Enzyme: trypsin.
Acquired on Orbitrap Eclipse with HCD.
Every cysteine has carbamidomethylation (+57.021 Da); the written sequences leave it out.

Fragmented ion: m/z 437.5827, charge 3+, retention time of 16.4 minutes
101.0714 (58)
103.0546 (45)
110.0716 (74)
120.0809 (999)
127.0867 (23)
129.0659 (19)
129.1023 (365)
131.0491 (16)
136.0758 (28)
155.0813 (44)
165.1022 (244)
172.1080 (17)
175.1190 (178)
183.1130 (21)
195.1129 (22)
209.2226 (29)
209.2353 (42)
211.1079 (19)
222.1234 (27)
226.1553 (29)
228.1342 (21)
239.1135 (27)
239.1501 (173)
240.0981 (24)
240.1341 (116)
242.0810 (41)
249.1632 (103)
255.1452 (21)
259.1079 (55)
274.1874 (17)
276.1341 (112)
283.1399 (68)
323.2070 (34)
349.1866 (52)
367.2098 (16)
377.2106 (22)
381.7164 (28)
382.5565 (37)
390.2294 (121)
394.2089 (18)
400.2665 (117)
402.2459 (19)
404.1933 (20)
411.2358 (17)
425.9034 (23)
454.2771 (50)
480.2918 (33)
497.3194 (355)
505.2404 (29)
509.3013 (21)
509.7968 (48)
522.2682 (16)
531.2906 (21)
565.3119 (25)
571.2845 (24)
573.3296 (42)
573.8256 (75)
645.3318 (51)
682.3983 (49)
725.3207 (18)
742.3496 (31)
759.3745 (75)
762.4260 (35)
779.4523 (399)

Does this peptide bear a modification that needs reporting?
None.

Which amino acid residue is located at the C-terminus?
R, that is, arginine.

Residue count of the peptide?
It has 11 residues.

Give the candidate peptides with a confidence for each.
FQQKPGQPPKR, 99%

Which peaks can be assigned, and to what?
  101.0714 immonium Q
  120.0809 immonium F
  127.0867 int. PG-CO
  155.0813 int. PG
  175.1190 y1
  195.1129 int. PP
  226.1553 int. KP
  249.1632 y4 2+
  259.1079 b2-NH3
  276.1341 b2
  283.1399 int. PGQ
  323.2070 int. PPK
  381.7164 y7-NH3 2+
  390.2294 y7 2+
  400.2665 y3
  404.1933 b3
  411.2358 int. QKPG
  454.2771 y8 2+
  480.2918 y4-NH3
  497.3194 y4
  509.7968 y9-NH3 2+
  573.8256 y10-NH3 2+
  682.3983 y6
  762.4260 y7-NH3
  779.4523 y7

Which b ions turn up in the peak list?
b2 and b3.